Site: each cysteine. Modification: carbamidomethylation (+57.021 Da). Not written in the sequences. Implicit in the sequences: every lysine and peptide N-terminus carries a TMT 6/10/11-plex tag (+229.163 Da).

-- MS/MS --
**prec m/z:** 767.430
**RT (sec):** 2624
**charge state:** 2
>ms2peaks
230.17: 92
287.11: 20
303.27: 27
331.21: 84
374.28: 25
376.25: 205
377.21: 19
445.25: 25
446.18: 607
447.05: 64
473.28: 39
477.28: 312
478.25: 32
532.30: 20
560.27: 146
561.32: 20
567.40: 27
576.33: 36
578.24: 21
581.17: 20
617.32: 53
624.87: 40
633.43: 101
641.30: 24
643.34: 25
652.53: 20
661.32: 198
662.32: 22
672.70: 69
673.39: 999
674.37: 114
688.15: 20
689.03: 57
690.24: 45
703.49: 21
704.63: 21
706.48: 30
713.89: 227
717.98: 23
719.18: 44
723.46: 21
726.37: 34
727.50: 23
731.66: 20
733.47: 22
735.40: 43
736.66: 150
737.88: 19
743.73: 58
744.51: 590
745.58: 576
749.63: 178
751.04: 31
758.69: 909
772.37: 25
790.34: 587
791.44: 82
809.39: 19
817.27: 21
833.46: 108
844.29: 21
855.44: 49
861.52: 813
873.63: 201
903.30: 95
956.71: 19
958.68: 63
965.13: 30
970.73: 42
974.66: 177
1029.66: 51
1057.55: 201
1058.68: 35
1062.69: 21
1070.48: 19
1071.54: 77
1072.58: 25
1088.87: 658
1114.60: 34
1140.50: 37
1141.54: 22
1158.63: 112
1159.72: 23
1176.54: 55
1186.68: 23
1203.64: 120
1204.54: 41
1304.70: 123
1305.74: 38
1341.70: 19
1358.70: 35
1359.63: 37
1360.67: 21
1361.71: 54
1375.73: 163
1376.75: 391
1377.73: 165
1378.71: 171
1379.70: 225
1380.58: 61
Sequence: TDNTEAPVTK
Confidence: 99%
Modifications: only the fixed ones | Elemental formula: C60[13C]8H114N14[15N]2O23 | Calculated mass: 1532.8452 Da | Explained intensity: 61% | Protein match: Sodium-dependent phosphate transport protein 2B (SLC34A2, O95436) | Residues: 38-47 | Neutral mass: 1532.845 Da
Assigned peaks: y1 376.25, y2 477.28, y3 576.33, y4 673.39, y5 744.51, y6 873.63, y7 974.66, y9 1203.64, b1 331.21, b2 446.18, b3 560.27, b4 661.32, b5 790.34, b6 861.52, b8 1057.55, b9 1158.63, y5-H2O 726.37, y6-H2O 855.44, y8-NH3 1071.54, y9-NH3 1186.68, b4-H2O 643.34, b5-H2O 772.37, b6-NH3 844.29, b9-H2O 1140.50, a1 303.27, a3 532.30, a4 633.43, a6 833.46, p-H2O^2 758.69, y1 M+1 377.21, b2 M+1 447.05, y2 M+1 478.25, b3 M+1 561.32, b4 M+1 662.32, y4 M+1 674.37, b5 M+1 791.44, b8 M+1 1058.68, y8-NH3 M+1 1072.58, b9 M+1 1159.72, y9 M+1 1204.54

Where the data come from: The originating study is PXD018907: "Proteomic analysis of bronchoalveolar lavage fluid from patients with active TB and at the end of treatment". In terms of species, the sample is from Homo sapiens. Sample conditions: material: bronchoalveolar lavage fluid supernatant; mixed groups: active TB pretreatment and end of treatment in one TMT set; extract: albumin and IgG depleted, C18 StageTip fractionated peptides; fraction: fraction 3. The proteins had been digested by trypsin. Recorded with CID fragmentation (instrument: Orbitrap Fusion Lumos). MS2 resolution: low (0.5 m/z tolerance).